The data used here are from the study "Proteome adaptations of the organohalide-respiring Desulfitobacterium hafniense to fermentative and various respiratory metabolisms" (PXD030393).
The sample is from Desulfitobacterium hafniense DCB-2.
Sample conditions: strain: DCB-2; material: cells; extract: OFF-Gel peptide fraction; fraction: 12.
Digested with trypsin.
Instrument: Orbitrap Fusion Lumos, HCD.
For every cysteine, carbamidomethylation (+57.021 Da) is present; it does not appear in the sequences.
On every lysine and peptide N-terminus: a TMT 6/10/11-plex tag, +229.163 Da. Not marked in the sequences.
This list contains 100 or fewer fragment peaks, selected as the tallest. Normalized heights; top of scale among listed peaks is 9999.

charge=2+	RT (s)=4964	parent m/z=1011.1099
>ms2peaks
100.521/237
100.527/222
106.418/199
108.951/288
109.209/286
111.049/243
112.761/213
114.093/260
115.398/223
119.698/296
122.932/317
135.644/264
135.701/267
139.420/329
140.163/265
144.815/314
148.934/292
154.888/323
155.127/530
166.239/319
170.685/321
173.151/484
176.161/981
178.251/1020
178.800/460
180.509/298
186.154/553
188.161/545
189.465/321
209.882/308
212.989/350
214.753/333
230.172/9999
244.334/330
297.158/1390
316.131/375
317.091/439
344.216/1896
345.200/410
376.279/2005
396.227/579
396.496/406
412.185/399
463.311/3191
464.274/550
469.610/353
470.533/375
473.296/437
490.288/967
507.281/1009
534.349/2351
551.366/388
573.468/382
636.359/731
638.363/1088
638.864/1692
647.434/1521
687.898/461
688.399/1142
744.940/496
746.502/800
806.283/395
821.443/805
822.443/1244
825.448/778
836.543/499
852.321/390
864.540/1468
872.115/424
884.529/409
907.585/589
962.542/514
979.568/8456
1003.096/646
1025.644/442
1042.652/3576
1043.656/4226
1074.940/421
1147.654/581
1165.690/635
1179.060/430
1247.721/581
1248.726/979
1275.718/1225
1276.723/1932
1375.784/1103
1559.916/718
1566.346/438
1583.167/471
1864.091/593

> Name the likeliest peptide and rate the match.
NYKDPAQVLASK (0.99)

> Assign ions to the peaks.
230.172 = whole tag | 297.158 = int(PAQ) | 344.216 = b1 | 376.279 = y1 | 396.227 = int(PAQV) | 412.185 = int(DPAQ) | 463.311 = y2 | 507.281 = b2 | 534.349 = y3 | 636.359 = int(YKD) | 638.363 = b7^2 | 638.864 = b7^2 13C | 647.434 = y4 | 687.898 = b8^2 | 746.502 = y5 | 836.543 = a3 | 864.540 = b3 | 962.542 = b4-NH3 | 979.568 = b4 | 1042.652 = y8 | 1043.656 = y8 13C | 1147.654 = b6 | 1247.721 = a7 | 1275.718 = b7

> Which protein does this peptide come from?
Uncharacterized protein (Dhaf_3720, B8FRH6), residues 92 to 103.

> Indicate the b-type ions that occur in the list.
b1, b2, b3, b4, b6, b7 and b8.